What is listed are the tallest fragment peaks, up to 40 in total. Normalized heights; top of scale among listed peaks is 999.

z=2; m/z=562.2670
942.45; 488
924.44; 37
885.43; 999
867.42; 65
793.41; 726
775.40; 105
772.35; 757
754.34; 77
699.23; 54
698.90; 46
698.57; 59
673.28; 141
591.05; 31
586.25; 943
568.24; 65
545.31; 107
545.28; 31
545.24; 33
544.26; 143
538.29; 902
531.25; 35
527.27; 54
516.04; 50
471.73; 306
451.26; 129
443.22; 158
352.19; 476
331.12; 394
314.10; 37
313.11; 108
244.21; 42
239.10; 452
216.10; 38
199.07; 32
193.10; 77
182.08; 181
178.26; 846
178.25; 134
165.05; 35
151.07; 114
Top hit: QSDPGTSVLGY
Match confidence: very strong, 99%
Mods: none
Backbone bonds with an ion: 7 of 10
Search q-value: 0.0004
From protein: Seizure protein 6 homolog (SEZ6, Q53EL9)
Position in protein: 683-693
Organism: Homo sapiens
Precursor neutral mass: 1122.519 Da
Order not fixed by the main ion series: Q1-S2, P4-T6
Labelled peaks: b9 = 885.43, b6 = 586.25, y5 = 538.29, b8 = 772.35, y8 = 793.41, b10 = 942.45, y3 = 352.19, y2 = 239.10, b3 = 331.12, y1 = 182.08, b7 = 673.28, y4 = 451.26, b3-H2O = 313.11, y8-H2O = 775.40, b8-H2O = 754.34, b6-H2O = 568.24, b9-H2O = 867.42, b2 = 216.10, b10-H2O = 924.44, b3-NH3 = 314.10, b2-NH3 = 199.07

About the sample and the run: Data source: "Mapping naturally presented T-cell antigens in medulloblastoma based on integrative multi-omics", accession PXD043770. Taxonomy: Homo sapiens. Sample conditions: material: brain tumor tissue; clinical group: medulloblastoma; extract: HLA class I immunoprecipitation (W6/32). Protease treatment was omitted before the peptides were measured. Instrument used: Orbitrap Fusion Lumos. Fragmentation used: CID.